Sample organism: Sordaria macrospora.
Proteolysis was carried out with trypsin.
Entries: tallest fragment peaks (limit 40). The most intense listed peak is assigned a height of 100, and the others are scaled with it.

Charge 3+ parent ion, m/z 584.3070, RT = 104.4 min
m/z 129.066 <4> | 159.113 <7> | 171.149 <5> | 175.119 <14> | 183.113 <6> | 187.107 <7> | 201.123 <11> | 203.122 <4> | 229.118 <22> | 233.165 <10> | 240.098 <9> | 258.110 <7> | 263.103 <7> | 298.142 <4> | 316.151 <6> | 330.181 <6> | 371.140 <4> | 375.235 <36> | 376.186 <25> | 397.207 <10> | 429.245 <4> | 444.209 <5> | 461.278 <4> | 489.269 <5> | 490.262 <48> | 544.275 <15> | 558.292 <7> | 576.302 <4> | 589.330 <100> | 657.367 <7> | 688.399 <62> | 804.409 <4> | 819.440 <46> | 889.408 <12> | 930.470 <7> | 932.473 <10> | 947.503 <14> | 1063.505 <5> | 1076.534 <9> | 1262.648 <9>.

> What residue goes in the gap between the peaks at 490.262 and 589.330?
The gap amounts to 99.068; the matching residue is valine (V) at residue mass 99.068.

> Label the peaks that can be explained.
175.12 is y1 +R | 375.24 is y3 +TV | 490.26 is y4 +D | 589.33 is y5 +V | 688.40 is y6 +V | 819.44 is y7 +M | 947.50 is y8 +Q | 1076.53 is y9 +E | 1262.65 is y11 +SV | 229.12 is b2 +ID | 376.19 is b3 +F | 489.27 is b4 +I | 576.30 is b5 +S | 804.41 is b7 +VE | 932.47 is b8 +Q | 1063.51 is b9 +M | 930.47 is y8-NH3 | 558.29 is b5-H2O | 657.37 is b6-H2O | 201.12 is a2 | 461.28 is a4 | 159.11 is internal-SV-CO | 187.11 is internal-SV | 240.10 is internal-EQ-H2O | 258.11 is internal-EQ | 263.10 is internal-DF | 298.14 is internal-SVE-H2O | 316.15 is internal-SVE | 444.21 is internal-SVEQ

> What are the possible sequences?
IDFISVEQMVVDTVR (confidence 0.99)

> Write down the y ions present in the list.
y1, y3, y4, y5, y6, y7, y8, y9 and y11.

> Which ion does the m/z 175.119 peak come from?
The ion y1 accounts for m/z 175.119: the last residue (R), charge 1+.

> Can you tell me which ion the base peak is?
The peak at m/z 589.330 comes from y5, that is, the last 5 residues (VDTVR), charge 1+.